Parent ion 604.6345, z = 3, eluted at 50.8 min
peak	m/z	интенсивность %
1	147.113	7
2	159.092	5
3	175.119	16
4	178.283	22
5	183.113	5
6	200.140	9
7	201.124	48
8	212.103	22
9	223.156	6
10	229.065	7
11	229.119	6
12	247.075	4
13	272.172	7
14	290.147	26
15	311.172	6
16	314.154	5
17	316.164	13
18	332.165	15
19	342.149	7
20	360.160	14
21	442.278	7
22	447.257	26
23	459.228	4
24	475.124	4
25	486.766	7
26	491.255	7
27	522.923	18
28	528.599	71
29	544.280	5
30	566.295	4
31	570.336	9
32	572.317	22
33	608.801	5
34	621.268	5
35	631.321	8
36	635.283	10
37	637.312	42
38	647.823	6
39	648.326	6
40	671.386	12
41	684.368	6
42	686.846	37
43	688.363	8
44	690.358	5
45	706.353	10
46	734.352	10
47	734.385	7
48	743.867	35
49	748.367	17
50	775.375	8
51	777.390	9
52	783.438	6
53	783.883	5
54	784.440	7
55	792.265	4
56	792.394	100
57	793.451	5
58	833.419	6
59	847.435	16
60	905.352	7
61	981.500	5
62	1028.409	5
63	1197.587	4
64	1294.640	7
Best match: DIPNVGEDALRNLDDR - 99%
Chemical formula: C74H122N24O29; Monoisotopic mass: 1810.8810 Da; Precursor error: +0.4 ppm; Intensity explained: 53%
Assigned peaks: y1 at 175.119; y2 at 290.147; y8++ at 486.766; y9++ at 544.280; y10++ at 608.801; y11++ at 637.312; y12++ at 686.846; y13++ at 743.867; y14++ at 792.394; y14+++ at 528.599; y15+++ at 566.295; b2 at 229.119; b12 at 1294.640; b12++ at 647.823; y14-NH3++ at 783.883; a2 at 201.124; internal-PN at 212.103; internal-PNV at 311.172; b12++ 13C at 648.326

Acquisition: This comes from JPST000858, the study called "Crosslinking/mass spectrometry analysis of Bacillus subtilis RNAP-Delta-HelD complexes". Sample conditions: organism: Bacillus subtilis; material: purified RNA polymerase complex; genotype: RNAP from helD and rpoE (delta) deletion strain; treatment: HelD added; extract: SEC-enriched crosslinked peptides; fraction: SEC fraction 9. Enzyme used for proteolysis: trypsin. Acquisition was done on Orbitrap Fusion Lumos.